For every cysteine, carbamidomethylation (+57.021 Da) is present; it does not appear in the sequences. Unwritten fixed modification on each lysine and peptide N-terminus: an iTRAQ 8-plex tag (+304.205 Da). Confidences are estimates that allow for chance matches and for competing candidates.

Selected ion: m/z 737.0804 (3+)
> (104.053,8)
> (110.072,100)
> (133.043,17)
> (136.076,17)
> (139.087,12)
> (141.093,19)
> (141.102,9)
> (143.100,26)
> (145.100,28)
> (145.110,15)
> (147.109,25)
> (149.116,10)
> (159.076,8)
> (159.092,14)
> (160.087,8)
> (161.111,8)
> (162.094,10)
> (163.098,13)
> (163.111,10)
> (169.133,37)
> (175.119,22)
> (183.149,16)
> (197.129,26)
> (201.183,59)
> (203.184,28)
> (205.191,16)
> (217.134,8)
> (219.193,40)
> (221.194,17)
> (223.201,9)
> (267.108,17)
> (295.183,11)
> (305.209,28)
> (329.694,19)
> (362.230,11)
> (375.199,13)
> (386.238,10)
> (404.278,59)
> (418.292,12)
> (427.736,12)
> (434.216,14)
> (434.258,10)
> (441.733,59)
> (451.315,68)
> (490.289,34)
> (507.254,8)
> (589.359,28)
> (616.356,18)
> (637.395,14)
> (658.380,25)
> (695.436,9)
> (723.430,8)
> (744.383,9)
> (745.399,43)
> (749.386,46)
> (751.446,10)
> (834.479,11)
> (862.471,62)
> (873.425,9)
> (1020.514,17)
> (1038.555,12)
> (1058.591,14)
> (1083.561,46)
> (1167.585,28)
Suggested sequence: GQVCLPVISAENWK
Estimated confidence: very strong
Modifications: only the fixed ones; Calculated mass: 2208.2186 Da; Precursor mass error: +0.3 ppm; Bond coverage: 9 of 13; Neutral mass: 2208.219 Da; Order not shown by the fragments: P6-V7, S9-N12
Annotated peaks: 451.315 y1 | 862.471 b5 | 749.386 b4 | 490.289 b2 | 305.209 cleaved tag | 589.359 b3 | 133.043 imm(C(cam)) | 1058.591 b7 | 637.395 y2 | 159.092 imm(W) | 1038.555 y6 | 834.479 a5 | 362.230 b1

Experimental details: The sample comes from Homo sapiens. Sample details: material: uterosacral ligament connective tissue. Proteolysis: trypsin. Acquisition was done on Q Exactive.